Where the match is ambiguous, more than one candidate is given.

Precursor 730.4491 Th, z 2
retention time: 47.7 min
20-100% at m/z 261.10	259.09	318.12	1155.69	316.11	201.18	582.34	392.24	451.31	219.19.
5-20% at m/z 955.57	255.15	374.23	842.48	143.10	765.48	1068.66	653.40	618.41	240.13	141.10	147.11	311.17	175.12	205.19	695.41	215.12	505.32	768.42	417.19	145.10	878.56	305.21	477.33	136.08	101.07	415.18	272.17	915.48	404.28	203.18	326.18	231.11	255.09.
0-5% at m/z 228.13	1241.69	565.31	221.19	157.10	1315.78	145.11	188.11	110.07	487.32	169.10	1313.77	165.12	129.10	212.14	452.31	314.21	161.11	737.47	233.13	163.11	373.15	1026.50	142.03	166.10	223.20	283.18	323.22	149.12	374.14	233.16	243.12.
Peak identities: 175.12 [y1 +R], 272.17 [y2 +P], 582.34 [y6], 695.41 [y7 +I], 842.48 [y8 +F], 955.57 [y9 +L], 1068.66 [y10 +I], 392.24 [b1 +[+304.2054]-S], 505.32 [b2 +I], 618.41 [b3 +L], 765.48 [b4 +F], 878.56 [b5 +I], 255.15 [y2-NH3], 326.18 [y3-NH3], 565.31 [y6-NH3], 487.32 [b2-H2O], 477.33 [a2], 240.13 [internal PAA], 311.17 [internal PAAA]
Peptide candidates:
1) [+304.2054]-SILFIPAAAPR | 99%
Molecular formula: C62[13C]7H114N17[15N]O16; Precursor error: -2.0 ppm; Share of listed intensity explained: 25%; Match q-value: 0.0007; Organism: Ctenopharyngodon idella

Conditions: Proteins were proteolysed with trypsin. The mass spectrometer was Q Exactive.